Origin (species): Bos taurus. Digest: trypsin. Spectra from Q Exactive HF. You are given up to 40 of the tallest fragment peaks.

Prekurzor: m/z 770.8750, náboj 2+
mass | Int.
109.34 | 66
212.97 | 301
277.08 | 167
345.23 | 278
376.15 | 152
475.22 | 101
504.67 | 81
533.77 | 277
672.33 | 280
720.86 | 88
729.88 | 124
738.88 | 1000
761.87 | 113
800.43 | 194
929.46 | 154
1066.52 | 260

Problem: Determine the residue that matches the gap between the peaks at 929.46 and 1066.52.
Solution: Between the peaks lies a gap of 137.06, matching histidine (H), for which the residue mass is 137.06.

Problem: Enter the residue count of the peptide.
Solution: Its length is 13 residues.

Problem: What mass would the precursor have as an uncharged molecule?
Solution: Neutral mass = 2 × (m/z − 1.00728) = 1539.735 Da.

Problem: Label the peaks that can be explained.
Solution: 345.23 -> y3+, 672.33 -> y6+, 929.46 -> y8+, 1066.52 -> y9+, 533.77 -> y9++, 277.08 -> b2+, 376.15 -> b3+, 475.22 -> b4+, 738.88 -> prec-CH4SO++, 761.87 -> prec-H2O++

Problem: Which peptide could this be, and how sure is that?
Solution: [Formyl]-TM[Oxidation]VVHEKPDDLGR [strong, 90%]

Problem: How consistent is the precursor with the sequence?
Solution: +0.2 ppm, based on a calculated m/z of 770.8748.

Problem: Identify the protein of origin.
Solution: Superoxide dismutase [Cu-Zn] (SOD1, P00442), residues 115 to 127 (shared; other genes: 3).

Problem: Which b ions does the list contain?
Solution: b2, b3 and b4.

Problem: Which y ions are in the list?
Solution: y3, y6, y8 and y9.